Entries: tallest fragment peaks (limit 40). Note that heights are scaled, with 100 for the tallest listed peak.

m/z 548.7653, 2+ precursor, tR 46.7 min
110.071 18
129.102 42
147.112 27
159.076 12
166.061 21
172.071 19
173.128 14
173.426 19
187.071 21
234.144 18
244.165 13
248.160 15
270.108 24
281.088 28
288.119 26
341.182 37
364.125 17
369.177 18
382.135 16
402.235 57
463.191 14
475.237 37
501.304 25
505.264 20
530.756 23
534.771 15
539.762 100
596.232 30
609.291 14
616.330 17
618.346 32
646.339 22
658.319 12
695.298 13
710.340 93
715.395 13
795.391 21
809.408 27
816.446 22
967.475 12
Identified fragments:
* 147.112 = y1 +K
* 234.144 = y2 +S
* 402.235 = y4 +PA
* 501.304 = y5 +V
* 616.330 = y6 +D
* 715.395 = y7 +V
* 816.446 = y8 +T
* 166.061 = b1 +[Formyl]-H
* 281.088 = b2 +D
* 382.135 = b3 +T
* 596.232 = b5 +VD
* 695.298 = b6 +V
* 129.102 = y1-H2O
* 364.125 = b3-H2O
* 463.191 = b4-H2O
* 539.762 = parent-H2O++
* 159.076 = internal AS
* 110.071 = imm H
Interpretation: [Formyl]-HDTVDVPASK
Certainty: fairly high
Modified residues: formylation on the N-terminus | Molecular formula: C46H73N13O18 | Intensity explained: 48% | Bond coverage: 8 of 9 | Protein match: Small ribosomal subunit protein uS8 (rpsH, C0CVH3) | Protein positions: 22-31 | Protein's organism: [Clostridium] asparagiforme | Neutral mass: 1095.516 Da | Stretches of unproven order: P7-A8

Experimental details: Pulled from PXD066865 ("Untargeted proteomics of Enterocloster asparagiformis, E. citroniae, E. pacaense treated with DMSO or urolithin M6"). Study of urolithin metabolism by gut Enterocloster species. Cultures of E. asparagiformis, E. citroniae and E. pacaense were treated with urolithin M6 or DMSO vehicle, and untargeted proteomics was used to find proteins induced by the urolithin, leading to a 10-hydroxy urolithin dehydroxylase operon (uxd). Conditions of this sample: material: cell lysate; treatment: vehicle (DMSO); time: 4 h. Digestion was done with trypsin. MS used: Orbitrap Fusion.